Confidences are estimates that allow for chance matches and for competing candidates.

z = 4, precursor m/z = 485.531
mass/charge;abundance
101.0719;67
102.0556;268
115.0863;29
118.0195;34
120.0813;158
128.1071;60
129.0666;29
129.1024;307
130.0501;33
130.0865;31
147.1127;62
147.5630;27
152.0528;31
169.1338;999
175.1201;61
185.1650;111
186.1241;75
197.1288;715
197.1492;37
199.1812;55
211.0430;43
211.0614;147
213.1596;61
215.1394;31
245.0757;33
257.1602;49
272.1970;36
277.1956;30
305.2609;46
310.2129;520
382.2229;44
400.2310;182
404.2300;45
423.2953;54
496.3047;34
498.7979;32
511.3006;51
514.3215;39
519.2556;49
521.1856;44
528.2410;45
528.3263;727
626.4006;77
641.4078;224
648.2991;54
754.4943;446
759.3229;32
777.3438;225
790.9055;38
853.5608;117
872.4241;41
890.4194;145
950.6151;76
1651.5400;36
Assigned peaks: a2 at 101.07, imm. E at 102.06, imm. F at 120.08, b2 at 129.07, y1-H2O at 129.10, y1-NH3 at 130.09, y1 at 147.11, b3 at 257.16, int. IVP at 310.21, int. PQR at 382.22, b4 at 404.23, int. PVLI at 423.30, y4-NH3 at 511.30, b5 at 519.26, int. FDEE at 521.19, y4 at 528.33, y5 at 641.41, b6 at 648.30, y6 at 754.49, b7-H2O at 759.32, b7 at 777.34, y7 at 853.56, b8-H2O at 872.42, b8 at 890.42, y8 at 950.62
Candidates:
  AGKFDEEIVPVLIPQRK (very strong)
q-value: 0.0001; Protein: Acetyl-CoA acetyltransferase (phaA, P14611); Location: 192-208; Precursor neutral mass: 1938.095 Da; Residues the ladder does not order: A1-G2, P14-R16

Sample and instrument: Material from Cupriavidus necator H16 was analysed. Sample conditions: strain: Re2058/pCB113 (derived from H16); material: promoter pull-down eluate from crude protein extract; medium: mineral salts medium with canola oil and urea; treatment: promoter DNA pull-down. Cleaved with trypsin. The data come from Q Exactive HF. Fragments with a clear isotope pattern were recalculated as singly charged ions.